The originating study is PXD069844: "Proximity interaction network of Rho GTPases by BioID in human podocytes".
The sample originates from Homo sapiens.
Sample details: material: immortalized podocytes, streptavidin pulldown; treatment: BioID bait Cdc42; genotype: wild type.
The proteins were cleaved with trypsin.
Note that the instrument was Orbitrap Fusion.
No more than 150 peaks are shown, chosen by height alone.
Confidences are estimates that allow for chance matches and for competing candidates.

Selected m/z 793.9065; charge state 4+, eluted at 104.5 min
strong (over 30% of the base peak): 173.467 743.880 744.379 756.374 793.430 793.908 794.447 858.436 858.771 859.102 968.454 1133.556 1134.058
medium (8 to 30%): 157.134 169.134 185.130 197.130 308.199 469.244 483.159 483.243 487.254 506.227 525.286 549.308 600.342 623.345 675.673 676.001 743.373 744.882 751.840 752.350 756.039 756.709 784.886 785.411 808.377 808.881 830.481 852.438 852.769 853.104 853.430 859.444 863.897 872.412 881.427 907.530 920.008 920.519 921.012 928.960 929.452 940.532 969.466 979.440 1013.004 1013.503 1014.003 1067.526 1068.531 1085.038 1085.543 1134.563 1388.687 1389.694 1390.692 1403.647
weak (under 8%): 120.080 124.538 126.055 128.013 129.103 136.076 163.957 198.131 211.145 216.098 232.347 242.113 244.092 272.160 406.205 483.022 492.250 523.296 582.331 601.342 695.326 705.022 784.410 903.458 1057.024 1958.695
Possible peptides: {"ISQSALPPLPGSPAIQINGEWETHKDSSGR": 0.90}
PTMs: none
Molecular formula: C138H218N40O46
Mass error: +0.6 ppm
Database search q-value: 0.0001
Protein match: Rho GTPase-activating protein 12 (ARHGAP12, Q8IWW6)
Neutral mass: 3171.597 Da
Residues the ladder does not order: I1-S2, Q3-A5, P7-L9, G11-S12, P13-A14, N18-D26, S27-R30
Identified fragments: y4 406.205, y13^2+ 751.840, y14^2+ 808.377, y15^2+ 872.412, y16^2+ 928.960, y18^2+ 1013.004, y18^3+ 675.673, y20^2+ 1085.038, y21^2+ 1133.556, y21^3+ 756.039, y24^3+ 858.436, y28^4+ 743.880, b5 487.254, b6 600.342, b9 907.530, y15-17^2+ 863.897, b5-18 469.244, b6-18 582.331, parent^4+ 793.908, int(LPP) 308.199, int(PPLPGS) 549.308, b6 M+1 601.342, y18^3+ M+1 676.001, y21^3+ M+1 756.374, y21^3+ M+2 756.709, y14^2+ M+1 808.881, y24^3+ M+1 858.771, y24^3+ M+2 859.102, y24^3+ M+3 859.444, y18^2+ M+1 1013.503, y18^2+ M+2 1014.003, y20^2+ M+1 1085.543, y21^2+ M+1 1134.058, y21^2+ M+2 1134.563